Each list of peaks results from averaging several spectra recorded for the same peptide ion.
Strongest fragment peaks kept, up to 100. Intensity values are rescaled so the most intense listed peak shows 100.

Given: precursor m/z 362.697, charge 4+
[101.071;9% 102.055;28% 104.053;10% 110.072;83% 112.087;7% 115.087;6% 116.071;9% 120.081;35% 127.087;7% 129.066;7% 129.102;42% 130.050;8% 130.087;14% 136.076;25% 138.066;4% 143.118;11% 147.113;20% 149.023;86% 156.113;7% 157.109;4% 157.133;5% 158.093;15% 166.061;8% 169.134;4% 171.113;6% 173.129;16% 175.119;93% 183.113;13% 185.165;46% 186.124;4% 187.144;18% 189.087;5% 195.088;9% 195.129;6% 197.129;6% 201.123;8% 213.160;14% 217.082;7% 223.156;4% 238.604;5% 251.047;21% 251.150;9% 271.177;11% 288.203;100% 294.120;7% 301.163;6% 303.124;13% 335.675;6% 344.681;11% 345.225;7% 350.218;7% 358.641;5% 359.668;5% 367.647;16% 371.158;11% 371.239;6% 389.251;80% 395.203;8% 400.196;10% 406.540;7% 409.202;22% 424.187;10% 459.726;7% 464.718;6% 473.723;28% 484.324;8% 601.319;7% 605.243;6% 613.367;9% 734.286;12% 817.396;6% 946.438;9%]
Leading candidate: VLHNHSEELTLR (0.99)
PTMs: none
Calculated mass: 1446.7579 Da
Explained intensity: 55%
Backbone bonds with an ion: 9 of 11
Source protein: DNA polymerase I (polA, P00582)
Residues the ladder does not order: V1-L2, N4-H5
Identified fragments:
* 102.055 = E immonium
* 110.072 = H immonium
* 112.087 = R-NH3 immonium
* 157.109 = y1-H2O
* 158.093 = y1-NH3
* 175.119 = y1
* 185.165 = a2
* 186.124 = y3-H2O 2+
* 189.087 = int SE-CO
* 195.129 = y3 2+
* 213.160 = b2
* 217.082 = int SE
* 223.156 = int LH-CO
* 251.150 = int LH
* 271.177 = y2-NH3
* 288.203 = y2
* 301.163 = b5 2+
* 335.675 = b6-H2O 2+
* 344.681 = b6 2+
* 350.218 = b3
* 371.239 = y3-H2O
* 389.251 = y3
* 400.196 = b7-H2O 2+
* 409.202 = b7 2+
* 464.718 = b8-H2O 2+
* 473.723 = b8 2+
* 484.324 = y4-H2O
* 601.319 = b5
* 613.367 = y5-H2O
* 817.396 = b7
* 946.438 = b8

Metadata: This sample is of Escherichia coli origin. The experiment used HCD for fragmentation.